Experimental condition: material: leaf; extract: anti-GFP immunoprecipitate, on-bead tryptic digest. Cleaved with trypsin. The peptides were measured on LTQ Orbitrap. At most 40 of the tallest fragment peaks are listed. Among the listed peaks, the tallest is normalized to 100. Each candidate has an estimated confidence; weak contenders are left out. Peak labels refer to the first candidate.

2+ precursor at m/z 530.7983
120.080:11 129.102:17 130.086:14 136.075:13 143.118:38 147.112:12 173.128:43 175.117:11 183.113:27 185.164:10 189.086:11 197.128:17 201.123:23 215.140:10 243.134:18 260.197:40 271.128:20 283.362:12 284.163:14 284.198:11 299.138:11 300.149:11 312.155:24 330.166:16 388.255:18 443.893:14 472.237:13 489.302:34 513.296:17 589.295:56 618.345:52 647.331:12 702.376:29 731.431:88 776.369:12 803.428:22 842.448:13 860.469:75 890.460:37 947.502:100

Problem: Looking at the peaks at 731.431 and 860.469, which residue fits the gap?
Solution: The spacing comes out at 129.038. That corresponds to glutamate (E), residue mass 129.043.

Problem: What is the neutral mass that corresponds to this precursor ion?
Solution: It is 1059.582 Da, since (m/z − 1.00728) × 2 gives that value.

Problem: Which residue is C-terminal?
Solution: K, lysine.

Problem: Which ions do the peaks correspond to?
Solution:
* 147.112 = y1 +K
* 260.197 = y2 +L
* 388.255 = y3 +Q
* 489.302 = y4 +T
* 618.345 = y5 +E
* 731.431 = y6 +L
* 860.469 = y7 +E
* 947.502 = y8 +S
* 201.123 = b2 +LS
* 330.166 = b3 +E
* 129.102 = y1-H2O
* 130.086 = y1-NH3
* 183.113 = b2-H2O
* 312.155 = b3-H2O
* 173.128 = a2
* 215.140 = int(EL-CO)
* 243.134 = int(EL)
* 472.237 = int(LETQ)

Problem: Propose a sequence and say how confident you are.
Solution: LSELETQLK (confidence 99%)
Apparently also in the isolation window: GLSTIGEEVR (2+), giving y1 175.117, y5 589.295, y6 702.376, y7 803.428, y8 890.460